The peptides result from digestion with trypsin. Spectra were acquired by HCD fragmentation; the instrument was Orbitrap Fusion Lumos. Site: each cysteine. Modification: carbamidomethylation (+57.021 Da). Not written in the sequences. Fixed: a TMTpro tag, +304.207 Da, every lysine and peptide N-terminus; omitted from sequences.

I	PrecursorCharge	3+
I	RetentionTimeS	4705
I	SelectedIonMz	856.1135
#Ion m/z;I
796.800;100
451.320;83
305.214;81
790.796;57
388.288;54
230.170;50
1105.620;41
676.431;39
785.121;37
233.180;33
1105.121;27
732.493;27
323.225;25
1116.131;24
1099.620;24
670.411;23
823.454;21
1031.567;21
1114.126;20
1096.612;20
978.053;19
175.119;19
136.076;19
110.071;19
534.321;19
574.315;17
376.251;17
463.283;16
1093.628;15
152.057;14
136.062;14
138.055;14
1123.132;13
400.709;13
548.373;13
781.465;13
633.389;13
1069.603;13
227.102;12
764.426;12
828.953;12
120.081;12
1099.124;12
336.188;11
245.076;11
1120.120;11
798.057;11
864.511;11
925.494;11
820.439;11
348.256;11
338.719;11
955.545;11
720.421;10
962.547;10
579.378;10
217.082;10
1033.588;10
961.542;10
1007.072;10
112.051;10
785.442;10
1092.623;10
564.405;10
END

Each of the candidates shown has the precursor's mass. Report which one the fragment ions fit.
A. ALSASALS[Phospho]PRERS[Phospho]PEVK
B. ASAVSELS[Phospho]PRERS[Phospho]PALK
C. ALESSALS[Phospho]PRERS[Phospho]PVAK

Option B: ASAVSELS[Phospho]PRERS[Phospho]PALK.

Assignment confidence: confident
Explained peaks: intact tag (305.21), a1+ (348.26), b1+ (376.25), y1+ (451.32), b2+ (463.28), b3+ (534.32), y2+ (564.41), b4+ (633.39), y9-H3PO4++ (670.41), b5+ (720.42), y4+ (732.49), b12-H3PO4++ (785.44), p-H3PO4+++ (823.45), b7+ (962.55), b8-H3PO4+ (1031.57)